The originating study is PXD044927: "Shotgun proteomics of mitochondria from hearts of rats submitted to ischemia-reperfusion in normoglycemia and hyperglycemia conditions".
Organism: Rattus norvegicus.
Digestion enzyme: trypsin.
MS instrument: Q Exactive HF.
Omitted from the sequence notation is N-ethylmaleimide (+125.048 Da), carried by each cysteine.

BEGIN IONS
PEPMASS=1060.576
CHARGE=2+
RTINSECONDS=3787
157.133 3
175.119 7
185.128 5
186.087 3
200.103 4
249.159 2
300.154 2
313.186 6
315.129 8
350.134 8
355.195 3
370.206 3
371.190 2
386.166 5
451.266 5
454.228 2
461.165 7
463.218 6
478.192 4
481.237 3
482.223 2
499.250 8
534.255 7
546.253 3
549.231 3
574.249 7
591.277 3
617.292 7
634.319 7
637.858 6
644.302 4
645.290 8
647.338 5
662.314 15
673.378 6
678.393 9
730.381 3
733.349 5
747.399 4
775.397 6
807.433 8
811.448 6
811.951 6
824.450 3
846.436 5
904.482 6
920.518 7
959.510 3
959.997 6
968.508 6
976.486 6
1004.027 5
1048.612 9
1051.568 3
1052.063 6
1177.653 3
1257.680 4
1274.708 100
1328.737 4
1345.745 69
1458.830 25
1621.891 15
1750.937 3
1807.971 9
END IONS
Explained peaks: 157.133 a2, 175.119 y1, 185.128 b2, 186.087 QG internal, 200.103 AQ internal, 313.186 b3, 315.129 QGE internal, 350.134 GEY internal, 355.195 PEK internal, 370.206 b4, 386.166 AQGE internal, 451.266 y3, 463.218 GEYI internal, 478.192 QGEY internal, 481.237 b5-H2O, 482.223 b5-NH3, 499.250 b5, 634.319 a6, 637.858 y10++, 644.302 b6-H2O, 645.290 b6-NH3, 662.314 b6, 673.378 y11++, 678.393 y5, 747.399 a7, 775.397 b7, 807.433 y6, 811.448 y13++, 811.951 y13++ M+1, 846.436 b8, 904.482 y15++, 920.518 y7, 959.510 y16-H2O++, 959.997 y16-NH3++, 968.508 y16++, 1004.027 y17++, 1048.612 y8, 1051.568 prec-H2O++, 1052.063 prec-NH3++, 1177.653 y9, 1257.680 y10-NH3, 1274.708 y10, 1345.745 y11, 1458.830 y12, 1621.891 y13, 1750.937 y14, 1807.971 y15
Candidate: LAQGEYIAPEKIENIYLR, 0.99
PTMs: none | Backbone bonds with an ion: 15 of 17 | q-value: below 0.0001 | From protein: Long-chain-fatty-acid--CoA ligase 1 (Acsl1, P18163) | Position in protein: 563-580 | Residues whose order the peaks leave open: N14-I15, Y16-L17